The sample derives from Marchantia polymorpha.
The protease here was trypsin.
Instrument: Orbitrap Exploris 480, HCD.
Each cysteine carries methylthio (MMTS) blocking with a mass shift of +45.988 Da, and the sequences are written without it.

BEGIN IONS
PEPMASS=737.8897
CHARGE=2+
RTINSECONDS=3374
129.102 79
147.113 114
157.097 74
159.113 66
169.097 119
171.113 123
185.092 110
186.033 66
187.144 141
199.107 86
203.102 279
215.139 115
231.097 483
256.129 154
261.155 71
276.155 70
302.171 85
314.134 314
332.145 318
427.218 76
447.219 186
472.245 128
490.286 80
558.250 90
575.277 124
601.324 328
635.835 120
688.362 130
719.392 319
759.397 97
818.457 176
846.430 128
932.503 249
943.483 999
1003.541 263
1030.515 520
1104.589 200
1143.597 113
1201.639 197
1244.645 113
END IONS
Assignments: 129.10 [y1-H2O], 147.11 [y1], 159.11 [a2], 169.10 [b2-H2O], 256.13 [b3-H2O], 276.16 [y2], 472.25 [b5], 490.29 [y4], 601.32 [y11^2+], 635.84 [y12-H2O^2+], 688.36 [y13^2+], 719.39 [y6], 818.46 [y7], 932.50 [y8], 1003.54 [y9], 1104.59 [y10], 1201.64 [y11]
Best candidate: VSSPTANVTQTLEK, 99%
PTMs: none; Theoretical neutral mass: 1473.7675 Da; Error: -1.8 ppm; Matched intensity: 37%; Cleavages seen: 10 of 13; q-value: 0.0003; Measured neutral mass: 1473.765 Da
Further peaks fit a co-eluting peptide: TETLSPSALQGEGGK (2+, m/z 737.88): 231.10 [b2], 261.16 [y3], 332.15 [b3], 447.22 [y5], 575.28 [y6], 759.40 [y8], 846.43 [y9], 943.48 [y10], 1030.52 [y11], 1143.60 [y12], 1244.65 [y13]